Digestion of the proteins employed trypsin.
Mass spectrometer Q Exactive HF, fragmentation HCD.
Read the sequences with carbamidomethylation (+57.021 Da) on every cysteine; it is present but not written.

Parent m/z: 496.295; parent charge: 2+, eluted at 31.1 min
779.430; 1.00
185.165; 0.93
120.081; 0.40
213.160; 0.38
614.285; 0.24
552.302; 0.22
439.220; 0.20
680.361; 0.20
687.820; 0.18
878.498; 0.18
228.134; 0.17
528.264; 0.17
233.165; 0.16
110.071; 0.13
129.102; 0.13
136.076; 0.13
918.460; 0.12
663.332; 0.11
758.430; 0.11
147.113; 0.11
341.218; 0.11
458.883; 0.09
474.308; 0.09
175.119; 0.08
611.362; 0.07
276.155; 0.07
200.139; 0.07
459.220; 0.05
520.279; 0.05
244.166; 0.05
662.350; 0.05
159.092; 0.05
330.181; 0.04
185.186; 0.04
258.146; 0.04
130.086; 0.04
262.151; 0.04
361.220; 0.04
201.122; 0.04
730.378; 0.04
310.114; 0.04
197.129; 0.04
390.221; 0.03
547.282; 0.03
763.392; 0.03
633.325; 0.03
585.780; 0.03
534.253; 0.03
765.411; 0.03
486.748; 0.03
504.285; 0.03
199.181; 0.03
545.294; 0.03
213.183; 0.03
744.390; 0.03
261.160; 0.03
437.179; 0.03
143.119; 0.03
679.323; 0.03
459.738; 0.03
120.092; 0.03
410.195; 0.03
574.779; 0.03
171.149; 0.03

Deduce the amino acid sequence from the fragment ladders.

From precursor m/z 496.295 and charge 2+, the neutral mass comes to 990.575 Da.

y ladder as read from the C-terminus, with water plus a proton (19.018) as the base:
y1 147.113: +128.095 = K
y2 276.155: +129.042 = E
y3 439.220: +163.065 = Y
y4 552.302: +113.082 = L/I
y5 680.361: +128.059 = Q
y6 779.430: +99.069 = V
y7 878.498: +99.068 = V
Beyond the last y ion, up to the whole peptide (MH+): 113.08 = L/I

The peptide matched here is LVVQLYEK; its mass is calculated as 990.575 Da. These steps cannot tell L from I.

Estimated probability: 99%
Labelled peaks: y1-H2O 129.10, y1-NH3 130.09, immonium Y 136.08, y1 147.11, a2 185.17, int VQ-CO 200.14, b2 213.16, int VQ 228.13, y2-H2O 258.15, y2 276.16, int VQL 341.22, y6++ 390.22, y3 439.22, int VQLY 504.29, int QLYE 534.25, y4 552.30, y5-H2O 662.35, y5-NH3 663.33, y5 680.36, y6 779.43, y7 878.50
Likely co-fragmented peptide: LFGDHCFHLVSR/3 at m/z 496.58, with y1 175.12, b2 261.16, y2 262.15, y3 361.22, y5 611.36, y6 758.43, y7 918.46